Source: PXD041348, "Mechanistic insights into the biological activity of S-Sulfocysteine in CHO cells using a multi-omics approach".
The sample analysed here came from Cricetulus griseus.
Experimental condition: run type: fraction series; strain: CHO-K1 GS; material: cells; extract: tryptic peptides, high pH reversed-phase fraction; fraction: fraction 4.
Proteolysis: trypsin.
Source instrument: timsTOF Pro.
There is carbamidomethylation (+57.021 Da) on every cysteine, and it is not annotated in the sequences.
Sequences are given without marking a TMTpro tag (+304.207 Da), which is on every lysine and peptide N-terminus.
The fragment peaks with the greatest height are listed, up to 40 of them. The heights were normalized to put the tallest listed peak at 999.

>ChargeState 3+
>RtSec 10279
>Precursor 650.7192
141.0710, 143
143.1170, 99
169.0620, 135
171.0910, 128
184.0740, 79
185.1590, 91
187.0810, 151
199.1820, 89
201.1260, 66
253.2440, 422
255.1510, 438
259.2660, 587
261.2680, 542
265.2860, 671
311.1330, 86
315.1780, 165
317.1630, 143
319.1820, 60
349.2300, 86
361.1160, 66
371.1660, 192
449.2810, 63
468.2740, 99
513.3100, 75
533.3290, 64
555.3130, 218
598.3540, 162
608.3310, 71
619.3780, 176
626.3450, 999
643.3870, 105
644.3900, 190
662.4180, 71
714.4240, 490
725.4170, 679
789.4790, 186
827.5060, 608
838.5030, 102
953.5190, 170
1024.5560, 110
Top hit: YSAVLDAVIANAGLLR
Reliability: near certain
PTMs: only the fixed ones
Molecular formula: C82[13C]7H149N21[15N]2O25
Error: +4.5 ppm
Explained intensity: 42%
Protein: 28S rRNA (cytosine-C(5))-methyltransferase (Nsun5, A0A8C2LKC7)
Location: 46-61
Organism: Cricetulus griseus
Neutral mass: 1949.136 Da
Residues whose order the peaks leave open: N11-R16
Matched peaks: b1 = 468.2740, b2 = 555.3130, a3 = 598.3540, b3-H2O = 608.3310, b3 = 626.3450, y6 = 643.3870, y7 = 714.4240, b4 = 725.4170, y8 = 827.5060, b5 = 838.5030, b6 = 953.5190, b7 = 1024.5560